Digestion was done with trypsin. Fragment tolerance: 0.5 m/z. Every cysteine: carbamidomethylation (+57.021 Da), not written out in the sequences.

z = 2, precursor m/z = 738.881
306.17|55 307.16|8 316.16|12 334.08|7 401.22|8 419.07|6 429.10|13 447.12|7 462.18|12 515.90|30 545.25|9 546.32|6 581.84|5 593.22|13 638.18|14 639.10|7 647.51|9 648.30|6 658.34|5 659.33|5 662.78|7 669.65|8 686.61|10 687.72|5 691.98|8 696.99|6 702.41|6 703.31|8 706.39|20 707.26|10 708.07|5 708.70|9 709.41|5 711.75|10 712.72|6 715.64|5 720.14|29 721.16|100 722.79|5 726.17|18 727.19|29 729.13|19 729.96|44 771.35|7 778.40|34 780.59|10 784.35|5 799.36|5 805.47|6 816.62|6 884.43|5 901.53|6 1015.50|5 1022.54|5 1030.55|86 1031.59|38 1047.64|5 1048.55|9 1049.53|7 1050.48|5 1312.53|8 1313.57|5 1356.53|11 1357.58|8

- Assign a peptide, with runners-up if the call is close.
  * MDSLPQVLMSVTR	0.99

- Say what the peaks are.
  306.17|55 [a3+] 307.16|8 [?] 316.16|12 [b3-H2O+] 334.08|7 [b3+] 401.22|8 [?] 419.07|6 [a4+] 429.10|13 [b4-H2O+] 447.12|7 [b4+] 462.18|12 [y4+] 515.90|30 [y9++] 545.25|9 [?] 546.32|6 [?] 581.84|5 [?] 593.22|13 [y5+] 638.18|14 [?] 639.10|7 [?] 647.51|9 [?] 648.30|6 [?] 658.34|5 [?] 659.33|5 [?] 662.78|7 [?] 669.65|8 [?] 686.61|10 [?] 687.72|5 [?] 691.98|8 [?] 696.99|6 [?] 702.41|6 [?] 703.31|8 [?] 706.39|20 [y6+] 707.26|10 [y6+ isotope] 708.07|5 [?] 708.70|9 [?] 709.41|5 [?] 711.75|10 [?] 712.72|6 [?] 715.64|5 [?] 720.14|29 [?] 721.16|100 [?] 722.79|5 [?] 726.17|18 [?] 727.19|29 [?] 729.13|19 [?] 729.96|44 [precursor-H2O++] 771.35|7 [b7+] 778.40|34 [?] 780.59|10 [?] 784.35|5 [?] 799.36|5 [?] 805.47|6 [y7+] 816.62|6 [?] 884.43|5 [b8+] 901.53|6 [?] 1015.50|5 [b9+] 1022.54|5 [?] 1030.55|86 [y9+] 1031.59|38 [y9+ isotope] 1047.64|5 [?] 1048.55|9 [?] 1049.53|7 [?] 1050.48|5 [?] 1312.53|8 [?] 1313.57|5 [?] 1356.53|11 [?] 1357.58|8 [?]

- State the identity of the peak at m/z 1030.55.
  For m/z 1030.55, the assignment is y9+: the last 9 residues (PQVLMSVTR), charge 1+.